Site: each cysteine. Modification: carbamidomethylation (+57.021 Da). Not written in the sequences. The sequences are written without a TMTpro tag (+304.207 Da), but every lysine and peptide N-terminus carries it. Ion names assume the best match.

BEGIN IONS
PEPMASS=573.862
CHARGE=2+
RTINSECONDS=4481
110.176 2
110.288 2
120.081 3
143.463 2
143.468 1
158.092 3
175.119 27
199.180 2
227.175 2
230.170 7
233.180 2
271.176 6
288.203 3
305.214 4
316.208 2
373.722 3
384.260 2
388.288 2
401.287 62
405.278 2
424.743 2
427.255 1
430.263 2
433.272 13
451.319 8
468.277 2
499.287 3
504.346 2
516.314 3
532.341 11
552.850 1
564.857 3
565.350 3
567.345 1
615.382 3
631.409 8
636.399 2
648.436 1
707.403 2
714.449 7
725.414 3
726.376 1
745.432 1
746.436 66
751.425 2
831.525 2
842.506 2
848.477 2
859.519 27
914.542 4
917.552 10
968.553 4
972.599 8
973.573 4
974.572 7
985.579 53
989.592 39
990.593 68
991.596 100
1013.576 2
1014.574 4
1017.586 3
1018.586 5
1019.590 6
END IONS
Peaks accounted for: 158.092 y1-17, 175.119 y1, 199.180 int(LI-28), 227.175 int(LI), 271.176 y2-17, 288.203 y2, 305.214 whole tag, 384.260 y3-17, 401.287 y3, 405.278 a1, 427.255 int(VVDL), 433.272 b1, 499.287 y4-17, 504.346 a2, 516.314 y4, 532.341 b2, 564.857 precursor-18^2, 565.350 precursor-17^2, 615.382 y5, 631.409 b3, 714.449 y6, 746.436 b4, 831.525 a5, 859.519 b5, 972.599 b6
First choice: QVVDLIR 0.50; QVVDLLR 0.50
The sequence fits with Ile and with Leu.

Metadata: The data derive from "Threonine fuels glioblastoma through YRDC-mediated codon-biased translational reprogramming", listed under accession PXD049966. The specimen is from Homo sapiens. Cell pellets lysed in NP-40 buffer with protease and phosphatase inhibitors; 50 µg protein trypsin-digested, TMTpro labelled, fractionated, and analysed on an Orbitrap Fusion Lumos with MS2 acquisition. Conditions of this sample: strain: GSC456; material: glioblastoma stem cells; health: glioblastoma; fraction: 04. Enzyme used for proteolysis: trypsin. Fragmentation was carried out by HCD, with Orbitrap Fusion Lumos as the instrument.